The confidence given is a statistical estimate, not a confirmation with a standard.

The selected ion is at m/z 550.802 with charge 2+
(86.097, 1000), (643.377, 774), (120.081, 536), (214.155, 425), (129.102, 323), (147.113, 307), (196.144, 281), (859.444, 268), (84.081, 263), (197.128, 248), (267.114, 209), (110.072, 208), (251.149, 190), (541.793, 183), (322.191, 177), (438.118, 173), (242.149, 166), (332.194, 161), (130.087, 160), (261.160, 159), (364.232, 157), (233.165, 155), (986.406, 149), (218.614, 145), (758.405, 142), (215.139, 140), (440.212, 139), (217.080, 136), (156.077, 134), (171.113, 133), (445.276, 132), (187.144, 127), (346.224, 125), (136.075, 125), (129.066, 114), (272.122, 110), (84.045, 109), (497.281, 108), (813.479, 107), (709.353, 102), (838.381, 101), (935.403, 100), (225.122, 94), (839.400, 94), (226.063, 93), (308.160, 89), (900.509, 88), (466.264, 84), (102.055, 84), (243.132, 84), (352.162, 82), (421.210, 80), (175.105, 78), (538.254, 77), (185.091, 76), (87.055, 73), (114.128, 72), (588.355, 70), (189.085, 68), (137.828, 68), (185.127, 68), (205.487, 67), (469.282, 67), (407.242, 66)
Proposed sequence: QITDPTLNAK
Confidence: 0.99
Also possible: nothing close
Mods: none
Chemical formula: C47H81N13O17
Calculated monoisotopic mass: 1099.5873 Da
Matched intensity: 46%
Bond coverage: 6 of 9
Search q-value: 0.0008
Organism: Mus musculus
Fragment annotation: imm L/I 86.097 | y6 643.377 | a2 214.155 | y1-18 129.102 | y1 147.113 | y8 859.444 | imm K-17 84.081 | prec-18(2+) 541.793 | y6(2+) 322.191 | b2 242.149 | y3 332.194 | y1-17 130.087 | y7 758.405 | b4-18 440.212 | y4 445.276 | imm Q-17 84.045 | b2-17 225.122 | b5-17 538.254 | imm N 87.055

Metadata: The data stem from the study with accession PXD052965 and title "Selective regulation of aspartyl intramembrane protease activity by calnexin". Sample source (organism): Mus musculus. Conditions of this sample: material: testis; treatment: immunoprecipitation with anti-SPPL2c beads; extract: 0.5% DDM lysate, on-bead tryptic digest. The proteins were cleaved with trypsin. MS instrument: Q Exactive HF.